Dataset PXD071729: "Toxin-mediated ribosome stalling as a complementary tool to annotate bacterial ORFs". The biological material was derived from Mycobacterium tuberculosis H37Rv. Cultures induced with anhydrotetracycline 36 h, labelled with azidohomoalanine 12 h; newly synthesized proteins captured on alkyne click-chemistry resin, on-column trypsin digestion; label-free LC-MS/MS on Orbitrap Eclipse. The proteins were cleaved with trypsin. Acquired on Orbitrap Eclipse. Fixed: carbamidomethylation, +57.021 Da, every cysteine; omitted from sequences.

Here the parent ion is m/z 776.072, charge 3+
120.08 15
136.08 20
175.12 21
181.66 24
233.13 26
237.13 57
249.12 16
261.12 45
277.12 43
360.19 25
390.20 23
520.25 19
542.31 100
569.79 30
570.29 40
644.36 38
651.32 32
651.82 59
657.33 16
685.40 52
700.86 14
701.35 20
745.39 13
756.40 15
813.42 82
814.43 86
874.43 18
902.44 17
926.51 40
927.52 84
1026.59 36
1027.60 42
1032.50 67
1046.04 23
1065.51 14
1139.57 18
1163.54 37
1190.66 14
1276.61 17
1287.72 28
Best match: VHPDHPGLGEVYVLGVDPAAQR (prob. 90%)
Mods: none; Formula: C104H160N30O31; Monoisotopic mass: 2325.1866 Da; Share of listed intensity explained: 41%; Backbone bonds with an ion: 10 of 21; Protein: Mycothiol acetyltransferase (mshD, P9WJM7); Location: 225-246; Neutral mass: 2325.194 Da; Order not fixed by the main ion series: V1-H2, P3-E10, P18-Q21
Fragment assignments: 136.08 is immonium Y, 175.12 is y1, 237.13 is b2, 520.25 is b10++, 542.31 is y5, 569.79 is b11++, 570.29 is b11++ isotope, 644.36 is y12++, 651.32 is b12++, 657.33 is y6, 700.86 is b13++, 701.35 is b13++ isotope, 756.40 is y7, 813.42 is y8, 926.51 is y9, 1287.72 is y12
Likely also present: FELMGTEDDVAAVR, charge 2, m/z 776.87; its peaks: 277.12 is b2, 390.20 is b3, 745.39 is y7, 874.43 is y8, 1032.50 is y10, 1163.54 is y11